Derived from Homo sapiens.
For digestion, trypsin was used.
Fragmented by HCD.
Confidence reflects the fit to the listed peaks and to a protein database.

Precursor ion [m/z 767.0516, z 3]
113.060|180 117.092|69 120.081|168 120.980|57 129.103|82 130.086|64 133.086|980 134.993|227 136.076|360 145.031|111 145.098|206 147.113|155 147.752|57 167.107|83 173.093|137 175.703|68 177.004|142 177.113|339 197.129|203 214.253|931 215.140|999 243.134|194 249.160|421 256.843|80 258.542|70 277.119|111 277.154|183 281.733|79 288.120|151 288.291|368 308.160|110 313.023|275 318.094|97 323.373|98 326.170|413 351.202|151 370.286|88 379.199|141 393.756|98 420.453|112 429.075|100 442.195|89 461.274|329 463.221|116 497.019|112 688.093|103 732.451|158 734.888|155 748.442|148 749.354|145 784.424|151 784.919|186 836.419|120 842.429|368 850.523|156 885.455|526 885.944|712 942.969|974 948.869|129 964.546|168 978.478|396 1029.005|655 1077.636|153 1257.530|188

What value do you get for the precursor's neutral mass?
(m/z − 1.00728) × 3 = 2298.133 Da.

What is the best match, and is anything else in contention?
* ELTADSDVDEFLDKFLSAGVK 99%

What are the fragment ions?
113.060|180[?] 117.092|69[?] 120.081|168[immonium F] 120.980|57[?] 129.103|82[y1-H2O] 130.086|64[y1-NH3] 133.086|980[?] 134.993|227[?] 136.076|360[?] 145.031|111[?] 145.098|206[?] 147.113|155[y1] 147.752|57[?] 167.107|83[?] 173.093|137[?] 175.703|68[?] 177.004|142[?] 177.113|339[?] 197.129|203[?] 214.253|931[?] 215.140|999[a2] 243.134|194[b2] 249.160|421[?] 256.843|80[?] 258.542|70[?] 277.119|111[?] 277.154|183[?] 281.733|79[?] 288.120|151[internal-TAD] 288.291|368[?] 308.160|110[?] 313.023|275[?] 318.094|97[internal-DSD] 323.373|98[?] 326.170|413[b3-H2O] 351.202|151[?] 370.286|88[?] 379.199|141[?] 393.756|98[?] 420.453|112[?] 429.075|100[?] 442.195|89[?] 461.274|329[y5] 463.221|116[?] 497.019|112[?] 688.093|103[?] 732.451|158[?] 734.888|155[y13^2+] 748.442|148[?] 749.354|145[?] 784.424|151[y14^2+] 784.919|186[?] 836.419|120[?] 842.429|368[?] 850.523|156[?] 885.455|526[y16^2+] 885.944|712[?] 942.969|974[y17^2+] 948.869|129[?] 964.546|168[y9] 978.478|396[y18^2+] 1029.005|655[y19^2+] 1077.636|153[y10] 1257.530|188[?]

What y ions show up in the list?
y1, y5, y9, y10, y13, y14, y16, y17, y18 and y19.

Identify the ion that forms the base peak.
m/z 215.140 corresponds to a2, i.e. the first 2 residues (EL), charge 1+, minus CO.